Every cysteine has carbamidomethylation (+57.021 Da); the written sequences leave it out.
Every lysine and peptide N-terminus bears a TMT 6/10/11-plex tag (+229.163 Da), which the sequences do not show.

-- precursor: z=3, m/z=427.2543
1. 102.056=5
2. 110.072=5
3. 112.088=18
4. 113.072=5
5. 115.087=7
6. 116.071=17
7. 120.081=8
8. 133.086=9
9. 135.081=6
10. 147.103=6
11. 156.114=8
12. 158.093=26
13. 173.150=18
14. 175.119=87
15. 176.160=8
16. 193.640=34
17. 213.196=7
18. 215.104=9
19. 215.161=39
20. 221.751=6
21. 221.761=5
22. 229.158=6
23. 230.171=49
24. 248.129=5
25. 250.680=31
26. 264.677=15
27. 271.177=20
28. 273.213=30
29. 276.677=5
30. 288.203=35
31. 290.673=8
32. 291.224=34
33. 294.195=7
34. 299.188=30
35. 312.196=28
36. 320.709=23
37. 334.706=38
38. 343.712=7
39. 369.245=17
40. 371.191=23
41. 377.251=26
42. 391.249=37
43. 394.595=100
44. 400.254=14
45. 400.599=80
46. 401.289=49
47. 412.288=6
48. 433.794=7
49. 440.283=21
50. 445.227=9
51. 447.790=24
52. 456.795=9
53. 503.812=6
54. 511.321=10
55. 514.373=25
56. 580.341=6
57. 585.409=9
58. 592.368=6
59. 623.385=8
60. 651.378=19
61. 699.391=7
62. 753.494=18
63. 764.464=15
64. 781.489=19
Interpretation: RAAS[Phospho]ALLLR - 99%
PTMs: phosphorylation on S4 | Molecular formula: C50[13C]4H100N16[15N]O16P | Monoisotopic mass: 1278.7376 Da | Error: +2.7 ppm | Matched intensity: 51% | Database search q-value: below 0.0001 | Protein match: Iron-sulfur cluster assembly enzyme ISCU (Iscu, Q9D7P6) | Location: 12-20 | Observed mass: 1278.741 Da | Residues the ladder does not order: none
Fragment assignments: [(175.119, "y1"), (288.203, "y2"), (401.289, "y3"), (514.373, "y4"), (585.409, "y5"), (193.640, "b1++"), (229.158, "b2++"), (264.677, "b3++"), (158.093, "y1-NH3"), (271.177, "y2-NH3"), (440.283, "b2-NH3"), (511.321, "b3-NH3"), (299.188, "b4-H3PO4++"), (334.706, "b5-H3PO4++"), (781.489, "b6-H3PO4"), (391.249, "b6-H3PO4++"), (447.790, "b7-H3PO4++"), (394.595, "prec-H3PO4+++"), (112.088, "imm(R-NH3)"), (230.171, "tag ion")]

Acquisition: The sample material stems from Mus musculus. The sample: method: TMT labelled, phosphopeptide enrichment, LC-MS/MS. Digestion was done with trypsin. Note that fragmentation was by HCD.